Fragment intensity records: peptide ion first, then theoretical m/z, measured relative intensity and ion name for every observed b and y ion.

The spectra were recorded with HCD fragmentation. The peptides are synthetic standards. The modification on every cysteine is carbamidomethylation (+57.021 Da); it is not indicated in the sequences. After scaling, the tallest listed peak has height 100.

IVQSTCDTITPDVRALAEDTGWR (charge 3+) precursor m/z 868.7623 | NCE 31
175.119 20 y1
213.160 33 b2
341.218 26 b3
418.220 3 y3
428.250 6 b4
519.267 53 y4
587.802 4 y10²⁺
634.294 8 y5
637.336 100 y11²⁺
743.376 46 y13²⁺
793.896 54 b14²⁺
793.900 54 y14²⁺
850.442 28 y15²⁺
900.966 51 y16²⁺
958.479 32 y17²⁺
1038.494 46 y18²⁺
1089.018 40 y19²⁺
1119.535 5 b10
1132.534 58 y20²⁺
1196.563 28 y21²⁺

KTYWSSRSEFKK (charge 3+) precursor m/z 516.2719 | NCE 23
147.113 15 y1
230.150 3 b2
422.276 2 y3
484.762 2 y8²⁺
563.270 4 b9²⁺
577.801 6 y9²⁺
636.804 7 b10²⁺
659.333 29 y10²⁺
700.852 51 b11²⁺
709.857 100 y11²⁺
1272.601 3 b10

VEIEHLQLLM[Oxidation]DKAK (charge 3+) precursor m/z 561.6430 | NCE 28
147.113 2 y1
218.150 3 y2
229.118 35 b2
304.656 1 b5²⁺
304.657 1 y5²⁺
342.202 1 b3
346.245 4 y3
361.198 3 b6²⁺
361.199 3 y6²⁺
417.741 2 y7²⁺
425.227 4 b7²⁺
461.272 3 y4
471.245 1 b4
481.769 2 b8²⁺
481.771 2 y8²⁺
538.311 3 b9²⁺
538.313 3 y9²⁺
606.842 15 y10²⁺
608.304 12 b5
608.307 12 y5
611.829 1 b10²⁺
669.342 1 b11²⁺
671.363 16 y11²⁺
721.388 9 b6
721.391 9 y6
727.905 100 y12²⁺
733.390 1 b12²⁺
768.908 2 b13²⁺
792.427 55 y13²⁺
834.475 6 y7
849.446 5 b7
962.531 9 b8
962.534 9 y8
1075.615 4 b9
1075.618 4 y9
1212.677 1 y10

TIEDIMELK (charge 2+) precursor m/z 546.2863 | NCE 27
147.113 4 y1
215.139 34 b2
260.197 6 y2
317.186 1 y5²⁺
344.182 3 b3
389.239 4 y3
439.220 1 y7²⁺
459.209 3 b4
495.762 3 y8²⁺
520.280 7 y4
572.293 1 b5
633.364 8 y5
703.333 1 b6
748.391 17 y6
832.376 1 b7
877.434 100 y7
945.460 2 b8
990.518 2 y8

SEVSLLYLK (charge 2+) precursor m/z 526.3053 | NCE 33
147.113 19 y1
217.082 100 b2
260.197 17 y2
316.150 9 b3
403.182 2 b4
418.268 2 y7²⁺
423.260 19 y3
536.344 13 y4
649.428 10 y5
736.460 55 y6
835.529 51 y7
964.571 4 y8